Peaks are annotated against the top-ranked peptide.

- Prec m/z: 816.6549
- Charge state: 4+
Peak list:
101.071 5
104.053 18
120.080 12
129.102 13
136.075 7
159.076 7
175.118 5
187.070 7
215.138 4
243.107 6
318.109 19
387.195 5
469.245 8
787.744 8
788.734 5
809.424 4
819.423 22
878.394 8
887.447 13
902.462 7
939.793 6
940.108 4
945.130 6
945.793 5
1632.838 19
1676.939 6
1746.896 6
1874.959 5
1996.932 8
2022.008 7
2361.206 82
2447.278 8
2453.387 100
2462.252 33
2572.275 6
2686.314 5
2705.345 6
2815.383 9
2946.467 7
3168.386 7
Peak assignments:
  2361.206 y20
  2462.252 y21
  318.109 b3
  104.053 Imm-M
  120.080 Imm-F
  2815.383 y24-H2O
  787.744 y20+++
  187.070 b2
  136.075 Imm-Y
  902.462 y8
  2022.008 y17
  2946.467 y25
  159.076 a2
  2572.275 y22-H2O
  945.130 y24+++
  1746.896 y15
  243.107 internal NQ
  101.071 Imm-Q
  1874.959 y16
  2686.314 y23-H2O
  175.118 y1
  215.138 internal TL
Candidate peptides:
1) DAMLENQTPELFQDVNKPKYNGTLNLDR (0.90)
Formula: C141H223N39O48S
Mass error: -0.7 ppm
Share of listed intensity explained: 53%
Bonds covered: 10 of 27
Protein's organism: Mus musculus
Neutral mass: 3262.590 Da

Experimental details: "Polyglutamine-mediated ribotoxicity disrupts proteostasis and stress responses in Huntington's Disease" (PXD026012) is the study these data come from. Organisms in this study: Homo sapiens and Mus musculus. Conditions of this sample: method: HCD, Orbitrap MS/MS peak list (MaxQuant). enzyme=trypsin. Peaks come from MaxQuant's processed lists, in which most multiply charged fragments are given as 1+.